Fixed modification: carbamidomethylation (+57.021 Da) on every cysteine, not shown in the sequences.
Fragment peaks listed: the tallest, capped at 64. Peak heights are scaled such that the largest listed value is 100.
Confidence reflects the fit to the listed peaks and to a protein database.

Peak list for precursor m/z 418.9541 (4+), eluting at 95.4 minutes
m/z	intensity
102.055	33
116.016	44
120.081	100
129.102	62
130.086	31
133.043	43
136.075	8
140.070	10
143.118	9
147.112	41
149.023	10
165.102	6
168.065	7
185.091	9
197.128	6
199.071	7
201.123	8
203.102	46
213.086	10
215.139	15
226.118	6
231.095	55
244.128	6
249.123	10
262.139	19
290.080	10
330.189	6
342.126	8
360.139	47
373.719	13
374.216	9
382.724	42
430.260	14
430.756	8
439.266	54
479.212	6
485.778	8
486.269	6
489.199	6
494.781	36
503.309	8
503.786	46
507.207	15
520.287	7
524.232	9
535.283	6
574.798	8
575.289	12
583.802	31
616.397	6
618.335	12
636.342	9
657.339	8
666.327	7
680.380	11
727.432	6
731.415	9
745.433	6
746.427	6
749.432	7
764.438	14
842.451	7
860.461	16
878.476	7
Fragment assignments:
| m/z | ion |
|---|---|
| 120.081 | imm(F) |
| 129.102 | y1-H2O |
| 231.095 | b2 |
| 439.266 | y7++ |
| 360.139 | b3 |
| 503.786 | y8++ |
| 203.102 | a2 |
| 133.043 | imm(C(cam)) |
| 382.724 | y6++ |
| 147.112 | y1 |
| 494.781 | y8-H2O++ |
| 102.055 | imm(E) |
| 583.802 | y9++ |
| 130.086 | y1-NH3 |
| 262.139 | y2 |
| 507.207 | b4 |
| 764.438 | y6 |
| 430.260 | y7-H2O++ |
| 373.719 | y6-H2O++ |
| 575.289 | y9-NH3++ |
| 290.080 | int. CE |
| 213.086 | b2-H2O |
| 657.339 | y10++ |
| 430.756 | y7-NH3++ |
| 342.126 | b3-H2O |
| 503.309 | int. FRAK |
| 574.798 | y9-H2O++ |
| 244.128 | y2-H2O |
| 479.212 | a4 |
| 489.199 | b4-H2O |
| 746.427 | y6-H2O |
First choice: TEEFCEIFRAKDK (confidence 99%)
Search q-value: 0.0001; Protein match: CaM kinase-like vesicle-associated protein (CAMKV, Q8NCB2); Measured neutral mass: 1671.787 Da; Residues the ladder does not order: T1-E2, F8-K11

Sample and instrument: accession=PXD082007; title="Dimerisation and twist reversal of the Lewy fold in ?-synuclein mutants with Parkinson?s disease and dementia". Biological source: Homo sapiens. Sample details: material: brain; extract: sarkosyl-insoluble fraction; method: label-free LC-MS/MS, Q Exactive Plus. Protease used: trypsin. The data were collected using HCD fragmentation.